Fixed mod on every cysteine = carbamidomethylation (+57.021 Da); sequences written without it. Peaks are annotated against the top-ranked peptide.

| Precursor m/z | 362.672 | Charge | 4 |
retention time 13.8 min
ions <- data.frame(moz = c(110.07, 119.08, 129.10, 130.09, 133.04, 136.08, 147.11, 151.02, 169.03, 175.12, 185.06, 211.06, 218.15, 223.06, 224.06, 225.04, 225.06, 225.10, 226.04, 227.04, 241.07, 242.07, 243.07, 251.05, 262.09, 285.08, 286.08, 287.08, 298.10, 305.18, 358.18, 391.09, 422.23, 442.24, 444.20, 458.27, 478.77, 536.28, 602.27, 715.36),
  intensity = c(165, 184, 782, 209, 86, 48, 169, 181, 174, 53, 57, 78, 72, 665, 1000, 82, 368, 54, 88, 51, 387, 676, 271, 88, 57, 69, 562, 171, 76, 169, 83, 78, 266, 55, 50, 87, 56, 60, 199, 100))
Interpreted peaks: 129.10 -> y1-18; 422.23 -> y7(2+); 130.09 -> y1-17; 602.27 -> y5; 305.18 -> y3; 147.11 -> y1; 110.07 -> imm. H; 715.36 -> y6; 133.04 -> imm. C(cam); 358.18 -> y6(2+); 391.09 -> int. CDD; 218.15 -> y2; 536.28 -> y9(2+); 262.09 -> b2; 478.77 -> y8(2+); 442.24 -> y4
Proposed sequence: TCDDLKLCHSAK
Reliability: 0.99
Other contenders: nothing close
Elemental formula: C58H98N18O21S2; Calculated monoisotopic mass: 1446.6595 Da; Matched intensity: 32%; Backbone bonds with an ion: 10 of 11; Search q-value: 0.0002; Protein match: Collagen type V alpha 2 chain (COL5A2, A0A8C0N620); Location: 1295-1306

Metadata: The sample was taken from Canis lupus familiaris. Sample details: strain: MDCK; material: small extracellular vesicles (100,000 g pellet) from conditioned medium; medium: culture medium without fetal bovine serum. The peptides result from digestion with trypsin. Acquisition instrument: Q Exactive.